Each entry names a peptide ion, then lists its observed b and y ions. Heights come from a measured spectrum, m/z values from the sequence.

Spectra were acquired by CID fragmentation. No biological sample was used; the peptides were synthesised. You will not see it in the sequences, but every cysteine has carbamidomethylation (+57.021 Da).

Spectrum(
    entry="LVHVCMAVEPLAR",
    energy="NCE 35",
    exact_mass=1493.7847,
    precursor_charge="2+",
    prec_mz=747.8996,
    ms2=[(350.219, 24, "b_3"), (449.287, 12, "b_4"), (456.293, 29, "y_4"), (523.760, 2, "y_9^2+"), (585.336, 19, "y_5"), (609.318, 9, "b_5"), (641.823, 100, "y_11^2+"), (660.844, 2, "b_12^2+"), (684.404, 17, "y_6"), (691.358, 10, "y_12^2+"), (740.358, 7, "b_6"), (755.441, 13, "y_7"), (811.395, 12, "b_7"), (886.482, 17, "y_8"), (910.464, 17, "b_8"), (1039.506, 23, "b_9"), (1046.512, 71, "y_9"), (1145.581, 31, "y_10"), (1249.643, 2, "b_11"), (1282.640, 3, "y_11"), (1320.680, 2, "b_12")]
)

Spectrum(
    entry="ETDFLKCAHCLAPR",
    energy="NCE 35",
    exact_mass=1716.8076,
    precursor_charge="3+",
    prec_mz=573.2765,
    ms2=[(272.172, 11, "y_2"), (343.209, 21, "y_3"), (377.195, 26, "y_6^2+"), (412.713, 5, "y_7^2+"), (447.705, 16, "b_7^2+"), (456.293, 47, "y_4"), (493.193, 32, "b_4"), (551.753, 21, "b_9^2+"), (556.776, 100, "y_9^2+"), (613.318, 63, "y_10^2+"), (616.324, 79, "y_5"), (631.768, 11, "b_10^2+"), (686.852, 37, "y_11^2+"), (688.310, 11, "b_11^2+"), (744.366, 68, "y_12^2+"), (753.382, 11, "y_6"), (794.890, 11, "y_13^2+")]
)

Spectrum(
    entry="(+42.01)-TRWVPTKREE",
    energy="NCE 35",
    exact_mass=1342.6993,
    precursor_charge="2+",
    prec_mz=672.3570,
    ms2=[(300.167, 27, "b_2"), (380.203, 3, "y_6^2+"), (429.738, 3, "y_7^2+"), (433.204, 9, "y_3"), (486.246, 14, "b_3"), (534.309, 43, "b_8^2+"), (561.299, 6, "y_4"), (585.314, 100, "b_4"), (598.830, 76, "b_9^2+"), (600.828, 10, "y_9^2+"), (662.347, 5, "y_5"), (682.367, 2, "b_5"), (759.400, 79, "y_6"), (783.415, 15, "b_6"), (858.468, 21, "y_7"), (911.510, 25, "b_7"), (1044.547, 54, "y_8")]
)

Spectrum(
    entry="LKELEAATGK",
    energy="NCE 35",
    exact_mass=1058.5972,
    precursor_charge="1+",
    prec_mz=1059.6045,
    ms2=[(371.229, 4, "b_3"), (376.219, 4, "y_4"), (447.256, 28, "y_5"), (484.313, 3, "b_4"), (576.299, 18, "y_6"), (613.356, 12, "b_5"), (684.393, 31, "b_6"), (689.383, 25, "y_7"), (755.430, 90, "b_7"), (818.425, 30, "y_8"), (856.477, 100, "b_8"), (913.499, 57, "b_9"), (946.520, 3, "y_9")]
)

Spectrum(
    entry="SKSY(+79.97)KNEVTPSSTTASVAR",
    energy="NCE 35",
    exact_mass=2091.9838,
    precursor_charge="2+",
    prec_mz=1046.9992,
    ms2=[(432.257, 3, "y_4"), (503.294, 3, "y_5"), (546.196, 1, "b_4"), (604.341, 2, "y_6"), (674.291, 7, "b_5"), (705.389, 6, "y_7"), (774.405, 3, "y_15^2+"), (788.334, 1, "b_6"), (792.421, 5, "y_8"), (831.375, 1, "b_15^2+"), (874.891, 2, "b_16^2+"), (879.453, 5, "y_9"), (895.920, 4, "y_16^2+"), (917.376, 8, "b_7"), (939.436, 25, "y_17^2+"), (959.943, 1, "b_18^2+"), (976.506, 100, "y_10"), (1003.483, 4, "y_18^2+"), (1016.445, 32, "b_8"), (1077.553, 61, "y_11"), (1117.493, 36, "b_9"), (1176.622, 20, "y_12"), (1305.664, 12, "y_13"), (1419.707, 19, "y_14"), (1489.657, 2, "b_13"), (1547.802, 6, "y_15"), (1590.705, 2, "b_14"), (1661.742, 2, "b_15"), (1748.774, 2, "b_16"), (1847.842, 3, "b_17"), (1918.879, 3, "b_18")]
)

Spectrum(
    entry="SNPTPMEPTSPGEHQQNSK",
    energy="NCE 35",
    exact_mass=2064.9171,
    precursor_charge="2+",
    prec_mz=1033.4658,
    ms2=[(400.183, 5, "b_4"), (476.246, 1, "y_4"), (556.260, 8, "y_10^2+"), (604.305, 2, "y_5"), (655.310, 5, "y_12^2+"), (719.831, 3, "y_13^2+"), (741.364, 10, "y_6"), (757.319, 10, "b_7"), (833.878, 97, "y_15^2+"), (859.876, 2, "b_16^2+"), (870.406, 2, "y_7"), (884.402, 1, "y_16^2+"), (916.897, 2, "b_17^2+"), (927.428, 2, "y_8"), (932.928, 100, "y_17^2+"), (955.419, 5, "b_9"), (960.413, 1, "b_18^2+"), (989.950, 2, "y_18^2+"), (1024.481, 40, "y_9"), (1042.451, 1, "b_10"), (1111.513, 12, "y_10"), (1212.560, 2, "y_11"), (1309.613, 92, "y_12"), (1325.568, 4, "b_13"), (1438.656, 7, "y_13"), (1462.627, 3, "b_14"), (1569.696, 2, "y_14"), (1590.685, 4, "b_15"), (1666.749, 38, "y_15"), (1718.744, 2, "b_16")]
)

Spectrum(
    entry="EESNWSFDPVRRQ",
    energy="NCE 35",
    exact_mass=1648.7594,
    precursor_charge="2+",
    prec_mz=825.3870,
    ms2=[(303.178, 2, "y_2"), (595.807, 1, "y_9^2+"), (646.247, 6, "b_5"), (652.828, 2, "y_10^2+"), (655.400, 100, "y_5"), (696.344, 24, "y_11^2+"), (733.279, 3, "b_6"), (752.352, 20, "b_12^2+"), (760.866, 22, "y_12^2+"), (770.427, 2, "y_6"), (880.347, 2, "b_7"), (995.374, 23, "b_8"), (1503.698, 2, "b_12")]
)